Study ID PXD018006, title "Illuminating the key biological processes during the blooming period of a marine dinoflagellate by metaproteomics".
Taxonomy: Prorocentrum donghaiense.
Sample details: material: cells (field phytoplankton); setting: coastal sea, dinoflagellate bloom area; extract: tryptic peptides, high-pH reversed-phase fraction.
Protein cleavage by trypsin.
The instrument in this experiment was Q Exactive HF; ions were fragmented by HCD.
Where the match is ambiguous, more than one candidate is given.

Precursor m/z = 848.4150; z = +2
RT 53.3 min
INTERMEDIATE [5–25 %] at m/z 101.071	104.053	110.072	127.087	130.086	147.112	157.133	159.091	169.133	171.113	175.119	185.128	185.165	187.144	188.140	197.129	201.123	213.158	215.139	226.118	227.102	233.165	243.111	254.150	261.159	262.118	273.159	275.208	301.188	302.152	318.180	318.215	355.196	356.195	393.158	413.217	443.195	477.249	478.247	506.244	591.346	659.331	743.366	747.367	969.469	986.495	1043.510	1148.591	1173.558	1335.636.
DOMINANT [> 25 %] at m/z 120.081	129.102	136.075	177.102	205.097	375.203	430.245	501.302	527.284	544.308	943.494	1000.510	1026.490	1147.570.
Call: GFLGMFGPVMDPEK[Carbamyl]K [0.85]
Calculated monoisotopic mass: 1694.8160 Da
Backbone bonds with an ion: 10 of 14
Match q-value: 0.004
Neutral mass: 1694.815 Da
Fragment assignments: Imm-M at 104.053; Imm-F at 120.081; y1-H2O at 129.102; y1-NH3 at 130.086; y1 at 147.112; a2 at 177.102; b2 at 205.097; internal-GPV at 254.150; y2-NH3 at 301.188; internal-LGM at 302.152; b3 at 318.180; y2 at 318.215; b4 at 375.203; internal-GMFG at 393.158; internal-PVMD at 443.195; a5 at 478.247; b5 at 506.244; y4-NH3 at 527.284; y4 at 544.308; y5 at 659.331; y8-NH3 at 969.469; y8 at 986.495; y9-NH3 at 1026.490; y9 at 1043.510; y10-NH3 at 1173.558